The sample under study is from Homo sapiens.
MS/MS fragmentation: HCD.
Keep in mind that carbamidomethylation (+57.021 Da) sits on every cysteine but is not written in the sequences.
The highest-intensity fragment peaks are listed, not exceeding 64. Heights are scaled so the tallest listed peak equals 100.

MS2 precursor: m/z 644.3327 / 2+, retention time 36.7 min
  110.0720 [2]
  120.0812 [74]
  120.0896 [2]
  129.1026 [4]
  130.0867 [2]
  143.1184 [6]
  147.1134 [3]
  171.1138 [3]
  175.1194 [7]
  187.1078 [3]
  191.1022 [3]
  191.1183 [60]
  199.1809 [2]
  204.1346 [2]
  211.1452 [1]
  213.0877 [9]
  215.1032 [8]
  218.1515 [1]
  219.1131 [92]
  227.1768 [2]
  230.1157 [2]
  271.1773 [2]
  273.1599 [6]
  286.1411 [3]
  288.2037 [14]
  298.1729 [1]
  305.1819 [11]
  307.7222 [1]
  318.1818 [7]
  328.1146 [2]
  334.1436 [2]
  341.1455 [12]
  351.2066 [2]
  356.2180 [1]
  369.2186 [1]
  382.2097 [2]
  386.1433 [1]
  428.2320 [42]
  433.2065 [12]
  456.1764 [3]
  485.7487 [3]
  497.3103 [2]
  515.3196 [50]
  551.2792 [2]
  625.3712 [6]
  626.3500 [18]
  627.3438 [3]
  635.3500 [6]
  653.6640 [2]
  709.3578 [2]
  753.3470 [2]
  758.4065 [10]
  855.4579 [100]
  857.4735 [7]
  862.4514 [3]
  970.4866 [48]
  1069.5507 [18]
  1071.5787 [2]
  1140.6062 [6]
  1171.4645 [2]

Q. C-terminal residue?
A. K (lysine).

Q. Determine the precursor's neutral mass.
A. The m/z less the proton mass (1.00728), all multiplied by 2, is 1286.651 Da.

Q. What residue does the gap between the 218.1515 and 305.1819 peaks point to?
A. Here the gap is 87.0304, a match for serine (S) with its residue mass of 87.0320.

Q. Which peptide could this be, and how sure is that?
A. FAVDPDQPLSAK
Estimated confidence: very high

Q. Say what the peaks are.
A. 147.1134 -> y1 | 218.1515 -> y2 | 305.1819 -> y3 | 515.3196 -> y5 | 758.4065 -> y7 | 855.4579 -> y8 | 428.2320 -> y8^2 | 970.4866 -> y9 | 485.7487 -> y9^2 | 1069.5507 -> y10 | 1140.6062 -> y11 | 219.1131 -> b2 | 318.1818 -> b3 | 433.2065 -> b4 | 129.1026 -> y1-H2O | 130.0867 -> y1-NH3 | 497.3103 -> y5-H2O | 625.3712 -> y6-H2O | 626.3500 -> y6-NH3 | 191.1183 -> a2 | 143.1184 -> AV-CO internal | 171.1138 -> AV internal | 187.1078 -> VD-CO internal | 211.1452 -> PL internal | 213.0877 -> DP internal | 215.1032 -> VD internal | 286.1411 -> AVD internal | 328.1146 -> DPD internal | 341.1455 -> PDQ internal | 456.1764 -> DPDQ internal | 551.2792 -> PDQPL internal | 120.0812 -> imm. F

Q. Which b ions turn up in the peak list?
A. b2, b3 and b4.

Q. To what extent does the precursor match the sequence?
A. The calculated m/z is 644.3326, so the error is +0.1 ppm.

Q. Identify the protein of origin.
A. Oxidative stress-induced growth inhibitor 1 (OSGIN1, Q9UJX0), residues 412 to 423.